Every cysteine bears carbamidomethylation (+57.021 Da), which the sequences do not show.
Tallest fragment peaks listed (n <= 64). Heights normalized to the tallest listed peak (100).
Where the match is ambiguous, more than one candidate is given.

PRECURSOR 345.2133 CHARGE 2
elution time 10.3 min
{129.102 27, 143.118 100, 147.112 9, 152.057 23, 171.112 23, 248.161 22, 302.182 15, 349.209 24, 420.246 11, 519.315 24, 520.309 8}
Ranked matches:
  GIVATTK [99%]
Modified residues: none
Share of listed intensity explained: 84%
Bonds covered: 5 of 6
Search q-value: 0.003
Source protein: Breast cancer anti-estrogen resistance protein 1 (BCAR1, P56945)
Taxon: Homo sapiens
Precursor neutral mass: 688.412 Da
Order taken from the database: G1-I2
Annotated peaks:
mz,ion
143.12,a2
129.10,y1-H2O
519.32,y5
349.21,y3
171.11,b2
248.16,y2
420.25,y4
147.11,y1

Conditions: The specimen is from Homo sapiens. Anti-HA co-immunoprecipitation with protein G agarose from RIPA lysates or membrane fractions, SDS-PAGE with Coomassie staining, band excision, in-gel trypsin digestion, nanoLC-MS/MS on Q Exactive with HCD; Mascot identification. The sample: strain: HeyA8; material: cells; genotype: ECM1 shRNA + HA-ECM1a wild type overexpression; extract: anti-HA co-IP, membrane fraction. The digest was prepared with trypsin. The measurements used Q Exactive as the mass spectrometer and HCD for fragmentation.